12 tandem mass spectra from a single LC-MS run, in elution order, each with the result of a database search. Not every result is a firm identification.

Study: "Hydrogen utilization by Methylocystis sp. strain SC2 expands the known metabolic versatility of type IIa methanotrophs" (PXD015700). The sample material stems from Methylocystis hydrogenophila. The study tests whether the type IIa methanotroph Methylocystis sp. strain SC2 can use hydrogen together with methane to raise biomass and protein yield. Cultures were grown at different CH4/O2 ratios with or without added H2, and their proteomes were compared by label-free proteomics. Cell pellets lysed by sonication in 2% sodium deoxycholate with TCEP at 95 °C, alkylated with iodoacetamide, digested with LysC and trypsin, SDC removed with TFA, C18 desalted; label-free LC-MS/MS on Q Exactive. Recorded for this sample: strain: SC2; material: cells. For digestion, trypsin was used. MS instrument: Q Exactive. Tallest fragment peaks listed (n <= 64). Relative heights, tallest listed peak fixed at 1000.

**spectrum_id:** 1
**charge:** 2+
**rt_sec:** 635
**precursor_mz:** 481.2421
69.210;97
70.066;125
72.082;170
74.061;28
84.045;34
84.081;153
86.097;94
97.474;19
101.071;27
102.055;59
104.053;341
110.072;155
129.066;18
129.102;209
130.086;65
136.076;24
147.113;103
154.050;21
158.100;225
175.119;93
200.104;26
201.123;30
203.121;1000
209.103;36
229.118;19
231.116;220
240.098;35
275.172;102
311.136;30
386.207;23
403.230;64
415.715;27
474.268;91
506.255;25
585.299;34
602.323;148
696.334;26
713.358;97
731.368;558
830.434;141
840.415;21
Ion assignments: y1 +K 147.113, y3 +GA 275.172, y4 +Q 403.230, y5 +A 474.268, y6 +Q 602.323, y7 +E 731.368, y8 +V 830.434, y8 2+ 415.715, b2 +MV 231.116, y1-H2O 129.102, y1-NH3 130.086, y2-NH3 201.123, y4-NH3 386.207, y6-NH3 585.299, y7-H2O 713.358, a2 203.121, internal-GA 129.066, internal-QA 200.104, internal-VE 229.118, immonium V 72.082, immonium E-H2O 84.045, immonium K-NH3 84.081, immonium Q 101.071, immonium E 102.055, immonium M 104.053
Match: MVEQAQGAK
Est. probability: 99%
Not ruled out: n/a
Mods: none
Precursor error: -0.2 ppm
Residues whose order the peaks leave open: G7-A8

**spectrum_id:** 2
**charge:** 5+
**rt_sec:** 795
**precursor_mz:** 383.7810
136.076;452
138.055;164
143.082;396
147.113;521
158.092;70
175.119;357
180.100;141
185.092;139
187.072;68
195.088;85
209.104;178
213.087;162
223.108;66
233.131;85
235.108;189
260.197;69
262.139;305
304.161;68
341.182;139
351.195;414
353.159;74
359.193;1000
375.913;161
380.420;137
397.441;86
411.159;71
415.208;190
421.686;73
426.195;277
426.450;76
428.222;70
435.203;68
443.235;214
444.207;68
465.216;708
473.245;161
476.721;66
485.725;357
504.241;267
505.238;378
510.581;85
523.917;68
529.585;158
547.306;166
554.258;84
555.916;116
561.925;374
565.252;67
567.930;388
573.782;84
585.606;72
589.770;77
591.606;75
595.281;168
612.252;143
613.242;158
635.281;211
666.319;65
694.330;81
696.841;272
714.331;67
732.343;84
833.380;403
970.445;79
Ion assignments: y1 +K 147.113, y2 +D 262.139, y3 +P 359.193, y3 2+ 180.100, y7 833.380, y8 +H 970.445, y8 2+ 485.725, y9 2+ +H 554.258, y10 2+ +A 589.770, y12 2+ +TI 696.841, y13 3+ +H 510.581, y14 3+ +G 529.585, y15 3+ +D 567.930, y16 3+ +A 591.606, b2 +AA 143.082, y3-H2O 341.182, y8-H2O 2+ 476.721, internal-PD-CO 185.092, internal-AD 187.072, internal-GH 195.088, internal-AH 209.104, internal-PD 213.087, immonium Y 136.076
Match: AAADGHTIAHHSYSHPDK
Est. probability: 99%
Not ruled out: n/a
Mods: none
Precursor error: -4.3 ppm
Residues whose order the peaks leave open: T7-I8, S12-H15

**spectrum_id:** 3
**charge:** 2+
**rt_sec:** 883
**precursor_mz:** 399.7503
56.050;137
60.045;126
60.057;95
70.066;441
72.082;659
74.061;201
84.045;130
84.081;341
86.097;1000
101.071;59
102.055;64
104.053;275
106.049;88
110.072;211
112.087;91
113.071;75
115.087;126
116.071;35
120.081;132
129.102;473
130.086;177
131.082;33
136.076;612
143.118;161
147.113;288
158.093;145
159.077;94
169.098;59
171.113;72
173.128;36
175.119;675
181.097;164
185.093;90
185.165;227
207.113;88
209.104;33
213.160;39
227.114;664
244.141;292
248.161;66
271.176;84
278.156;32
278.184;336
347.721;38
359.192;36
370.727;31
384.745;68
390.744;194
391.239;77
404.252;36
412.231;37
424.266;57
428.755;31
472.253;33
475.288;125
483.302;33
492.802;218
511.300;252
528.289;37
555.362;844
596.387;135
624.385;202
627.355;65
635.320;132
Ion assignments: y1 +R 175.119, y5 555.362, y5 2+ 278.184, b2 +SR 244.141, b4 +PA 412.231, b5 +V 511.300, b6 +I 624.385, y1-NH3 158.093, y2-NH3 271.176, y6-NH3 2+ 347.721, b2-NH3 227.114, a1 60.045, a5 483.302, a6 596.387, p-H2O 2+ 390.744, p-NH3 2+ 391.239, internal-AV-CO 143.118, internal-PA 169.098, internal-AV 171.113, internal-VI-CO 185.165, internal-VI 213.160, internal-RPAV 424.266, immonium P 70.066, immonium V 72.082, immonium L/I 86.097, immonium R-NH3 112.087
Match: SRPAVIR
Est. probability: 70%
Not ruled out: something unlisted, probability 30%

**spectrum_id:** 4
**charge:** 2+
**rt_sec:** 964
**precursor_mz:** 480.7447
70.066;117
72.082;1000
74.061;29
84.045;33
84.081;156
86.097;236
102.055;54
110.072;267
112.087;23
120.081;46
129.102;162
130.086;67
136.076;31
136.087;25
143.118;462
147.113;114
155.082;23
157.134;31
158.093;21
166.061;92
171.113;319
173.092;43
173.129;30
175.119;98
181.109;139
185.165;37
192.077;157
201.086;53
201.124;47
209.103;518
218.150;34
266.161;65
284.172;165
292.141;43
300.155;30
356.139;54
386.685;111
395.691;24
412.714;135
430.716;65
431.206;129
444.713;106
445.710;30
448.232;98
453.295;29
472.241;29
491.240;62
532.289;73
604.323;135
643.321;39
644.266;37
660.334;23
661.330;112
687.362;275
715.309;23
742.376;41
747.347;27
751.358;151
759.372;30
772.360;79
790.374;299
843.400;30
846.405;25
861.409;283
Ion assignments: y1 +K 147.113, y2 +H 284.172, y4 +TF 532.289, y5 +E 661.330, y6 +E 790.374, y6 2+ 395.691, y7 +A 861.409, y7 2+ 431.206, b2 +VA 171.113, b3 +E 300.155, y1-H2O 129.102, y1-NH3 130.086, y2-H2O 266.161, y5-H2O 643.321, y6-H2O 772.360, y6-H2O 2+ 386.685, y7-H2O 843.400, a2 143.118, internal-AE-CO 173.092, internal-AE 201.086, immonium V 72.082, immonium T 74.061, immonium E-H2O 84.045, immonium K-NH3 84.081, immonium E 102.055, immonium H 110.072, immonium F 120.081
Match: VAEETFHK
Est. probability: 99%
Not ruled out: n/a
Mods: none
Precursor error: +3.7 ppm
Residues whose order the peaks leave open: T5-F6

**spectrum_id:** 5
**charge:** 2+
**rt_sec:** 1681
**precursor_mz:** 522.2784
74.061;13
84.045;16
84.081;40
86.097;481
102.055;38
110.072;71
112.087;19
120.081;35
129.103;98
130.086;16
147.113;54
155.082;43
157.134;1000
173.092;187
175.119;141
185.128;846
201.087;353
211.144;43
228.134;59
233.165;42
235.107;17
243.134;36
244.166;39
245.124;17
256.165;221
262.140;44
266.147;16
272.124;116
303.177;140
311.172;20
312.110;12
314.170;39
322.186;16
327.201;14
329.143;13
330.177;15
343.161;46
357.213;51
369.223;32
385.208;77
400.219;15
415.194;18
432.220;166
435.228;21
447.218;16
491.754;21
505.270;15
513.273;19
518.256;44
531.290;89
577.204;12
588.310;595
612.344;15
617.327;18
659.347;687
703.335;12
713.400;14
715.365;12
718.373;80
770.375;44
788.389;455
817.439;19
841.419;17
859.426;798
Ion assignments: y1 +R 175.119, y3 +GA 303.177, y4 +E 432.220, y5 +V 531.290, y5 2+ 266.147, y6 +G 588.310, y7 +A 659.347, y7 2+ 330.177, y8 +E 788.389, y9 +A 859.426, b2 +AL 185.128, b3 +A 256.165, b4 +E 385.208, y4-NH3 415.194, y8-H2O 770.375, y9-H2O 841.419, a2 157.134, a4 357.213, internal-AE-CO 173.092, internal-AE 201.087, internal-AGV 228.134, internal-AEA 272.124, internal-LAE 314.170, internal-AEAG 329.143, internal-GVEG 343.161, immonium E-H2O 84.045, immonium L/I 86.097, immonium E 102.055, immonium R-NH3 112.087
Match: ALAEAGVEGAR
Est. probability: 99%
Not ruled out: n/a
Mods: none
Precursor error: +1.5 ppm
Residues whose order the peaks leave open: A1-L2, G9-A10

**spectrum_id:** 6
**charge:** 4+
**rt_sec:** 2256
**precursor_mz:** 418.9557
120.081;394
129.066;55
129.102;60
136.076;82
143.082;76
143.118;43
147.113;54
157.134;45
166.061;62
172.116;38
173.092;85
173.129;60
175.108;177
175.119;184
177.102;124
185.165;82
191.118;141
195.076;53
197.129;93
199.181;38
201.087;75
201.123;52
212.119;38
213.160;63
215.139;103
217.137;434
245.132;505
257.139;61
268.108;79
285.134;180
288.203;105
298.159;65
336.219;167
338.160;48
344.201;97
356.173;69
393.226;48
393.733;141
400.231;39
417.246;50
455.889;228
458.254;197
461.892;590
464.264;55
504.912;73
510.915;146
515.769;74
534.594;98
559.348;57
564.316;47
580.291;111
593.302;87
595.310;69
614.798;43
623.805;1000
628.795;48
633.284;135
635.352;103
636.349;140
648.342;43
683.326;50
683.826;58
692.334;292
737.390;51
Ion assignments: y1 +R 175.119, y2 +L 288.203, y5 2+ +RLN 336.219, y6 2+ +D 393.733, y7 2+ +E 458.254, y8 2+ +D 515.769, y9 2+ +E 580.291, y10 2+ +S 623.805, y11 2+ +H 692.334, y11 3+ 461.892, y12 3+ +F 510.915, y13 3+ +A 534.594, b2 +AA 143.082, y10-H2O 2+ 614.798, y11-H2O 2+ 683.326, y11-NH3 2+ 683.826, internal-FH-CO 257.139, internal-FH 285.134, internal-AFH 356.173, immonium F 120.081
Match: AAFHSEDEDRLNLR
Est. probability: 99%
Not ruled out: n/a
Mods: none
Precursor error: -1.7 ppm
Residues whose order the peaks leave open: R10-N12

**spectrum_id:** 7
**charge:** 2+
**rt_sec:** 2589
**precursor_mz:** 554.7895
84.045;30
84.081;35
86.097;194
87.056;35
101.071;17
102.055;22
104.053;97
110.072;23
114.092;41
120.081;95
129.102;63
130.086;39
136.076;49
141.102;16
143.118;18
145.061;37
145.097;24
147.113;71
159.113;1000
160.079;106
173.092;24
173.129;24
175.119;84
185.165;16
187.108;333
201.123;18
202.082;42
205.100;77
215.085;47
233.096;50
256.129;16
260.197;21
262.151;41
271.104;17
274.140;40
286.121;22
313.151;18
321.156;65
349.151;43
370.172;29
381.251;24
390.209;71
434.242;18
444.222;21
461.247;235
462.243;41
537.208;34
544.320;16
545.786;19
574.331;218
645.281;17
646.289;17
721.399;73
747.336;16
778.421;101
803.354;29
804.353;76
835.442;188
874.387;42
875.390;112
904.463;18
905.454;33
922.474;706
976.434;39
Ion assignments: y1 +R 175.119, y2 +S 262.151, y3 +Q 390.209, y4 +A 461.247, y5 +L 574.331, y6 +F 721.399, y7 +G 778.421, y8 +G 835.442, y9 +S 922.474, b2 +SV 187.108, b3 +S 274.140, y4-NH3 444.222, y9-H2O 904.463, y9-NH3 905.454, b3-H2O 256.129, b4-H2O 313.151, b5-H2O 370.172, a2 159.113, p-H2O 2+ 545.786, internal-SG 145.061, internal-SGG 202.082, internal-SGGF 349.151, immonium Q-NH3 84.045, immonium L/I 86.097, immonium Q 101.071, immonium F 120.081
Match: SVSGGFLAQSR
Est. probability: 99%
Not ruled out: n/a
Mods: none
Precursor error: -2.5 ppm
Protein: Bifunctional purine biosynthesis protein PurH (purH, A0ABX6ELY2)
Residues: 375-385
Residues whose order the peaks leave open: S1-V2

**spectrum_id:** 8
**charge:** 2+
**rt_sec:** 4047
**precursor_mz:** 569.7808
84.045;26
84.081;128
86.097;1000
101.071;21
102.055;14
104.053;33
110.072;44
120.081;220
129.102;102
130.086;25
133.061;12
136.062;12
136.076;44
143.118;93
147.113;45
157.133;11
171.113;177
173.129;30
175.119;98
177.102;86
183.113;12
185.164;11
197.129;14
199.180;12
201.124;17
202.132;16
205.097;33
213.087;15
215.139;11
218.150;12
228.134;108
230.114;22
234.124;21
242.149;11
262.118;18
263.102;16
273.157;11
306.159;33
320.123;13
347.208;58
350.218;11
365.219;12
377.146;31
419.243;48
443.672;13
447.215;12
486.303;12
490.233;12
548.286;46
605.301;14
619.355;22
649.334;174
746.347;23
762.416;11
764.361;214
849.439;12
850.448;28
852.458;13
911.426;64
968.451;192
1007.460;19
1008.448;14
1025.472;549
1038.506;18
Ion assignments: y1 +R 175.119, y2 +M 306.159, y3 +L 419.243, y4 +E 548.286, y5 +T 649.334, y6 +D 764.361, y7 +F 911.426, y8 +G 968.451, y9 +G 1025.472, b2 +IG 171.113, b3 +G 228.134, b5 +FD 490.233, y6-H2O 746.347, y7-H2O 2+ 447.215, y9-H2O 1007.460, y9-NH3 1008.448, a2 143.118, internal-GF-CO 177.102, internal-GF 205.097, internal-GGF 262.118, internal-FD 263.102, internal-GFD 320.123, internal-GGFD 377.146, immonium E-H2O 84.045, immonium L/I 86.097, immonium E 102.055, immonium M 104.053, immonium F 120.081
Match: IGGFDTELMR
Est. probability: 99%
Not ruled out: n/a
Mods: none
Precursor error: -1.6 ppm
Protein: Imidazoleglycerol-phosphate dehydratase (hisB, A0ABX6EJQ3)
Residues: 126-135
Residues whose order the peaks leave open: none

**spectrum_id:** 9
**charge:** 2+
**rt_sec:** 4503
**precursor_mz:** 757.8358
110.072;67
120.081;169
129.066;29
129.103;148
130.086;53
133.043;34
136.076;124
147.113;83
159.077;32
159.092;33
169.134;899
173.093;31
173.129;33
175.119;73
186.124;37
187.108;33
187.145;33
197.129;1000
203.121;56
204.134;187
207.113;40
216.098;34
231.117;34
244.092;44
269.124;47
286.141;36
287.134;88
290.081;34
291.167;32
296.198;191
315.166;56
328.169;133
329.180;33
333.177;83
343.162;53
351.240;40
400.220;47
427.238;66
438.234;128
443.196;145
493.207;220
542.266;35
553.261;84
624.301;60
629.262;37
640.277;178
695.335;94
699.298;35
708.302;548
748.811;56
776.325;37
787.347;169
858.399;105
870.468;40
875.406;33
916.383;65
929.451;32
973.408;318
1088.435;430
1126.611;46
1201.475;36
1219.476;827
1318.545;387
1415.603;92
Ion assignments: y1 +K 147.113, y2 +G 204.134, y3 +E 333.177, y4 +C(cam) 493.207, y5 +F 640.277, y6 +F 787.347, y7 +E 916.383, y8 +G 973.408, y9 +D 1088.435, y10 +M 1219.476, y11 +V 1318.545, y12 +P 1415.603, y12 2+ 708.302, b2 +VP 197.129, b3 +V 296.198, b4 +M 427.238, b5 +D 542.266, y1-H2O 129.103, y1-NH3 130.086, y2-H2O 186.124, y2-NH3 187.108, y3-H2O 315.166, y10-H2O 1201.475, y12-H2O 2+ 699.298, a2 169.134, internal-VM-CO 203.121, internal-VM 231.117, internal-C(cam)E 290.081, internal-PVM 328.169, internal-PVMD 443.196, internal-PVMDGE 629.262, immonium F 120.081, immonium C(cam) 133.043
Match: VPVMDGEFFC(cam)EGK
Est. probability: 99%
Not ruled out: n/a
Mods: carbamidomethylation on C10
Precursor error: -0.7 ppm
Protein: Formylmethanofuran--tetrahydromethanopterin formyltransferase (fhcD, A0ABX6ELI2)
Residues: 144-156
Residues whose order the peaks leave open: none

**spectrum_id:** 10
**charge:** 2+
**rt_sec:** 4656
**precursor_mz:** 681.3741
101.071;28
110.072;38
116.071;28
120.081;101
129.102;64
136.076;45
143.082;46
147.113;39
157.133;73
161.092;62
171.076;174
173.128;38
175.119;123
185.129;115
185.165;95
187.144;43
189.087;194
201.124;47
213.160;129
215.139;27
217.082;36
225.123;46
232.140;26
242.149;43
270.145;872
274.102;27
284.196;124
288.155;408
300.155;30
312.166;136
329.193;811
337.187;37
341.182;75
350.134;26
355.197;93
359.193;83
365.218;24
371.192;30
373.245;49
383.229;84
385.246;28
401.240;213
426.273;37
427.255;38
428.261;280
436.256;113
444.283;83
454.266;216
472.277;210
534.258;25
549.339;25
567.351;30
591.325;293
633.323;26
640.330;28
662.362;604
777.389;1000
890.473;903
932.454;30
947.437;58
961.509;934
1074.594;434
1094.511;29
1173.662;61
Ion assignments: y1 +R 175.119, y2 +G 232.140, y3 +P 329.193, y4 +V 428.261, y5 +Y 591.325, y6 +A 662.362, y7 +D 777.389, y8 +I 890.473, y9 +A 961.509, y10 +L 1074.594, y11 +V 1173.662, b2 +ST 189.087, b3 +V 288.155, b4 +L 401.240, b5 +A 472.277, y3-NH3 312.166, b2-H2O 171.076, b3-H2O 270.145, b4-H2O 383.229, b5-H2O 454.266, b6-H2O 567.351, a2 161.092, a4 373.245, a5 444.283, internal-LA-CO 157.133, internal-TV-CO 173.128, internal-LA 185.129, internal-VL-CO 185.165, internal-TV 201.124, internal-VL 213.160, internal-VLA 284.196, internal-AID 300.155, internal-DAY 350.134, internal-AIDA 371.192, internal-TVLA 385.246, immonium Y 136.076
Match: STVLAIDAYVPGR
Est. probability: 99%
Not ruled out: n/a
Mods: none
Precursor error: -1.0 ppm
Protein: Histidinol-phosphate aminotransferase (hisC, A0ABX6EKD6)
Residues: 8-20
Residues whose order the peaks leave open: S1-T2

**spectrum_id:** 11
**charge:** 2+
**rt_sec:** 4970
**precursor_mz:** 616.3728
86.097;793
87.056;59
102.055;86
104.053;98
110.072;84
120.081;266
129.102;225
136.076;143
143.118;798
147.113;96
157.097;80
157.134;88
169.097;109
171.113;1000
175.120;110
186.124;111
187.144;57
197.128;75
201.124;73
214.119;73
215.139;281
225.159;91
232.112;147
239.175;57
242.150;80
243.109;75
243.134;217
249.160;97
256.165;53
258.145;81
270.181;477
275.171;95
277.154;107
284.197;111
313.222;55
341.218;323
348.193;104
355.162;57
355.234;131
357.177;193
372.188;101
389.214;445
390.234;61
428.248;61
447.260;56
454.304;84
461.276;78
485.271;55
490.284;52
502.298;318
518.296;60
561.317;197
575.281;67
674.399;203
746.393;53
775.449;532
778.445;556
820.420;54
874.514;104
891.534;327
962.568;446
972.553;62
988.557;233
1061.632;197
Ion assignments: y1 +K 147.113, y2 +Q 275.171, y3 +N 389.214, y4 +L 502.298, y6 +YI 778.445, y7 +L 891.534, y8 +A 962.568, y9 +V 1061.632, b2 +AV 171.113, b3 +V 270.181, b4 +A 341.218, b5 +L 454.304, y1-H2O 129.102, y2-NH3 258.145, y3-NH3 372.188, y4-NH3 485.271, a2 143.118, a4 313.222, internal-NQ 243.109, internal-LY-CO 249.160, internal-LY 277.154, internal-VAL 284.197, internal-ALY 348.193, internal-VALY 447.260, internal-ALYI 461.276, immonium L/I 86.097, immonium N 87.056, immonium Y 136.076
Match: AVVALYILNQK
Est. probability: 99%
Not ruled out: n/a
Mods: none
Precursor error: -2.1 ppm
Protein: Ribonuclease E (rne, A0A3G8M574)
Residues: 692-702
Residues whose order the peaks leave open: A1-V2, Y6-I7

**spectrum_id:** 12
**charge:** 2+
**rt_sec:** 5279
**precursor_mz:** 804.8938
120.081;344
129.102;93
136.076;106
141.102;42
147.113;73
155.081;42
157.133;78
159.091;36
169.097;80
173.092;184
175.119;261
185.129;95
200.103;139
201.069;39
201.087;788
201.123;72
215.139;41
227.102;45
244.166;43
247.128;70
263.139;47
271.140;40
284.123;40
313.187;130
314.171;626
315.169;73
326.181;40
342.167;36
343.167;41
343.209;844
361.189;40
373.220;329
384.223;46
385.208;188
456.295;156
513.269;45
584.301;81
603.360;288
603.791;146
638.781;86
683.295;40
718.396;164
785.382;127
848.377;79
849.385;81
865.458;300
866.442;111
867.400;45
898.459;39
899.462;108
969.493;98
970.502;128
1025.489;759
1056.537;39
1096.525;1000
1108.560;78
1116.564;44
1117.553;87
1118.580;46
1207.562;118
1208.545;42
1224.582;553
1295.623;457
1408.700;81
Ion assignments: y1 +R 175.119, y3 +PA 343.209, y4 +L 456.295, y5 +F 603.360, y6 +D 718.396, y7 +F 865.458, y8 +C(cam) 1025.489, y9 +A 1096.525, y10 +Q 1224.582, y11 +A 1295.623, y12 +L 1408.700, b2 +AE 201.087, b3 +L 314.171, b4 +A 385.208, b5 +Q 513.269, b6 +A 584.301, y3-NH3 326.181, y10-NH3 1207.562, y10-H2O 2+ 603.791, a2 173.092, internal-PA-CO 141.102, internal-LA-CO 157.133, internal-PA 169.097, internal-LA 185.129, internal-AQ 200.103, internal-AQA 271.140, internal-LAQ 313.187, internal-LAQA 384.223, immonium F 120.081
Match: AELAQAC(cam)FDFLPAR
Est. probability: 99%
Not ruled out: n/a
Mods: carbamidomethylation on C7
Precursor error: -2.2 ppm
Residues whose order the peaks leave open: A1-E2, P12-A13